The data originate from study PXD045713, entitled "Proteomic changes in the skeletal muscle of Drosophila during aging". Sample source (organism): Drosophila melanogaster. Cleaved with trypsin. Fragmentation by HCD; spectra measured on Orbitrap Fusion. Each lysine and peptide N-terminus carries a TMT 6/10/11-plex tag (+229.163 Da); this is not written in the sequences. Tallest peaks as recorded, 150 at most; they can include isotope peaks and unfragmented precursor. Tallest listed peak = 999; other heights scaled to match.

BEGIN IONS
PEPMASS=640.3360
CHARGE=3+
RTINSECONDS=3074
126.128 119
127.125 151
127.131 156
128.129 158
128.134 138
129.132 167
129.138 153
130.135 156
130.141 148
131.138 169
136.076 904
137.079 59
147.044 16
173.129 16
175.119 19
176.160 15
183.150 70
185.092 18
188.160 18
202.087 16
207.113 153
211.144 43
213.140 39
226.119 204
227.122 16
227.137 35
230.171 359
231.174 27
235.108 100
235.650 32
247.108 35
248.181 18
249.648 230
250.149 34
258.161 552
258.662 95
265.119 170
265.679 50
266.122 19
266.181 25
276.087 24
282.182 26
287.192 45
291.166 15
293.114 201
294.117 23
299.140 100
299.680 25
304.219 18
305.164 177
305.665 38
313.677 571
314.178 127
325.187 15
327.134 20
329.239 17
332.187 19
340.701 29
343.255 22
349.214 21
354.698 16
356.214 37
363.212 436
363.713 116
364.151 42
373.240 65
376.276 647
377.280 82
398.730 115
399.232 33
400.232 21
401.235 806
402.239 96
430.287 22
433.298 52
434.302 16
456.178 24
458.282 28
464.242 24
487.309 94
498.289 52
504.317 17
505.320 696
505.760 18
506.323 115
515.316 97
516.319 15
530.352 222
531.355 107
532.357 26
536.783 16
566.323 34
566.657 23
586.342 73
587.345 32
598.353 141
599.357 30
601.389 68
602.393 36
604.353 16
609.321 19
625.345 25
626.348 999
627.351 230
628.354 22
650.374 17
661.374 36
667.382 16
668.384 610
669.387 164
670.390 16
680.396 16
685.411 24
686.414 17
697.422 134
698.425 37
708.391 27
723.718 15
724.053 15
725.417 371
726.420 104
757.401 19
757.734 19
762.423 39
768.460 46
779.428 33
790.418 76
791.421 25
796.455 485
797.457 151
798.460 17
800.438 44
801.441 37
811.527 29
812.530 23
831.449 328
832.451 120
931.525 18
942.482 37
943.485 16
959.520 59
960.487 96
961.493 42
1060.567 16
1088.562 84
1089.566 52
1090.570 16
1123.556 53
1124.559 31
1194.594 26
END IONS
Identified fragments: 376.276 [y(1)], 505.320 [y(2)], 668.384 [y(3)], 831.449 [y(4)], 960.487 [y(5)], 1123.556 [y(6)], 1194.594 [y(7)], 287.192 [b(1)], 401.235 [b(2)], 498.289 [b(3)], 626.348 [b(4)], 725.417 [b(5)], 796.455 [b(6)], 959.520 [b(7)], 1088.562 [b(8)], 487.309 [y(2)-H2O], 650.374 [y(3)-H2O], 609.321 [b(4)-NH3], 708.391 [b(5)-NH3], 779.428 [b(6)-NH3], 373.240 [a(2)], 598.353 [a(4)], 697.422 [a(5)], 768.460 [a(6)], 931.525 [a(7)], 1060.567 [a(8)], 207.113 [int(AY-CO)], 226.119 [int(PQ)], 235.108 [int(AY)], 265.119 [int(YE-CO)], 293.114 [int(YE)], 299.140 [int(YY-CO)], 325.187 [int(PQV)], 327.134 [int(YY)], 364.151 [int(AYE)], 456.178 [int(YEY)], 136.076 [Imm-Y], 230.171 [whole tag], 126.128 [reporter ion], 127.125 [reporter ion], 127.131 [reporter ion], 128.129 [reporter ion], 128.134 [reporter ion], 129.132 [reporter ion], 129.138 [reporter ion], 130.135 [reporter ion], 130.141 [reporter ion], 131.138 [reporter ion], 137.079 [Imm-Y 13C], 227.122 [int(PQ) 13C], 231.174 [whole tag 13C], 266.122 [int(YE-CO) 13C], 294.117 [int(YE) 13C], 377.280 [y(1) 13C], 402.239 [b(2) 13C], 506.323 [y(2) 13C], 599.357 [a(4) 13C], 627.351 [b(4) 13C], 628.354 [b(4) 13C2], 669.387 [y(3) 13C], 670.390 [y(3) 13C2], 698.425 [a(5) 13C], 726.420 [b(5) 13C], 797.457 [b(6) 13C], 798.460 [b(6) 13C2], 832.451 [y(4) 13C], 961.493 [y(5) 13C], 1089.566 [b(8) 13C], 1090.570 [b(8) 13C2], 1124.559 [y(6) 13C]
Possible peptides:
  GNPQVAYEYYEK (99%)
Calculated mass: 1917.9878 Da
Intensity explained: 70%
Cleavages seen: 11 of 11
From protein: Cytochrome c oxidase assembly factor 7 homolog (Coa7, Q9W5N0)
Species: Drosophila melanogaster
Measured neutral mass: 1917.986 Da